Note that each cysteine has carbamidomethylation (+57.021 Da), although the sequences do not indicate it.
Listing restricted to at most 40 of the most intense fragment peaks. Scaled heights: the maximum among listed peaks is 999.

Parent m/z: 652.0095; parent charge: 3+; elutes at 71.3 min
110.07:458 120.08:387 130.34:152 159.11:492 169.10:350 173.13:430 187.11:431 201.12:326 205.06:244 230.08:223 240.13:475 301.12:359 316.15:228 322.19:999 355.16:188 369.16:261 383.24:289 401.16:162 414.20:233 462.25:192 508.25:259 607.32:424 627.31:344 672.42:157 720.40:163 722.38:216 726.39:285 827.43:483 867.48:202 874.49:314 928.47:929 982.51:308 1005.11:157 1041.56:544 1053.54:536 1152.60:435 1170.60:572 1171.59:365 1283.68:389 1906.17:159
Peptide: VSALDNALELTTVEDHVK
Est. probability: 99%
Molecular formula: C84H140N22O31
Calculated mass: 1953.0055 Da
Precursor mass error: +0.6 ppm
Matched intensity: 57%
Cleavages seen: 9 of 17
Organism: Homo sapiens
Cleavage: one end was not made by the enzyme
Order taken from the database: V1-S2, A3-A7, E14-D15, H16-K18
Fragment annotation:
| m/z | ion |
|---|---|
| 383.24 | y3 +HVK |
| 627.31 | y5 +ED |
| 726.39 | y6 +V |
| 827.43 | y7 +T |
| 928.47 | y8 +T |
| 1041.56 | y9 +L |
| 1170.60 | y10 +E |
| 1283.68 | y11 +L |
| 187.11 | b2 +VS |
| 1152.60 | y10-H2O |
| 169.10 | b2-H2O |
| 240.13 | b3-H2O |
| 159.11 | a2 |
| 173.13 | internal-TV-CO |
| 201.12 | internal-TV |
| 230.08 | internal-DN |
| 301.12 | internal-DNA |
| 414.20 | internal-ALDN |
| 110.07 | imm(H) |

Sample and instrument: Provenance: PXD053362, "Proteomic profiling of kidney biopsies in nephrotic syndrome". This one is from Homo sapiens. Recorded for this sample: material: laser-microdissected kidney biopsy tissue (FFPE); clinical group: idiopathic nephrotic syndrome. The proteins underwent trypsin digestion. For these measurements the instrument was Orbitrap Exploris 480 and fragmentation was done by HCD.